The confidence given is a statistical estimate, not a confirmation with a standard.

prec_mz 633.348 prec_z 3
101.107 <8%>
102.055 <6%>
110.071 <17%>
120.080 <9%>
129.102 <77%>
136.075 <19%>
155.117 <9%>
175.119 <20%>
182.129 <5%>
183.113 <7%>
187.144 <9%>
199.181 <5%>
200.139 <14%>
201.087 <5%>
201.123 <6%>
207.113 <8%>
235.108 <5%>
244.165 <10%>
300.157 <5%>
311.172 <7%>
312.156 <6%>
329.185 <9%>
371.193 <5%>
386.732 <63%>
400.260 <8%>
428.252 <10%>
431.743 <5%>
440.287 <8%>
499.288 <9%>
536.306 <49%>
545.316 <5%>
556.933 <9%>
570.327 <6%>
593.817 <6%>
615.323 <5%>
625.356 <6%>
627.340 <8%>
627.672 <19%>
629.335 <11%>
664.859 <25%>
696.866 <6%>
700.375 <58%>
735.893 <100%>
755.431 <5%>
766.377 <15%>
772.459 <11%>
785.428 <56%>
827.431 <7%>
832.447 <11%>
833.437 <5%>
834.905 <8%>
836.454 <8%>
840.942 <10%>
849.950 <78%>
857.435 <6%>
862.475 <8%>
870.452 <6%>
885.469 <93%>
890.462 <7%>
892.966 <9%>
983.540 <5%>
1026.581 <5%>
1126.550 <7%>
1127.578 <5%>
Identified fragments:
ion	m/z
y1 +R	175.119
y4 +AWL	545.316
y6 +AR	772.459
y6++	386.732
y9++ +ALD	536.306
y10++ +D	593.817
y11++ +A	629.335
y12++ +A	664.859
y13++ +A	700.375
y14++ +A	735.893
y15++ +V	785.428
y16++ +E	849.950
y17++ +A	885.469
b2 +KA	200.139
b3 +E	329.185
b4 +V	428.252
b5 +A	499.288
b6 +A	570.327
b9 +AAD	827.431
y6-NH3	755.431
y7-NH3	870.452
y8-NH3	983.540
y16-H2O++	840.942
b2-H2O	182.129
b2-NH3	183.113
b3-H2O	311.172
b3-NH3	312.156
a1	101.107
parent-H2O+++	627.340
parent-NH3+++	627.672
internal AE	201.087
internal AEV	300.157
internal AEVA	371.193
imm E	102.055
Top hit: KAEVAAAADALDARAWLR
Match probability: 99%
Alternative assignments: none
Mods: none
Calculated mass: 1897.0170 Da
Matched intensity: 70%
Bond coverage: 12 of 17
From protein: Ribonuclease 3 (rnc, B2UPF8)
Location: 211-228
Protein's organism: Akkermansia muciniphila
Neutral mass: 1897.022 Da
Residues the ladder does not order: A10-D12, A13-R14, A15-L17

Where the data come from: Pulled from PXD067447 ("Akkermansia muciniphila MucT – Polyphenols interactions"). organism=Akkermansia muciniphila ATCC BAA-835. Sample conditions: strain: MucT (ATCC BAA-835); material: cells; medium: basal medium; treatment: vehicle control; time: 21 h. The digestion used trypsin. These are HCD spectra acquired on Orbitrap Exploris 480.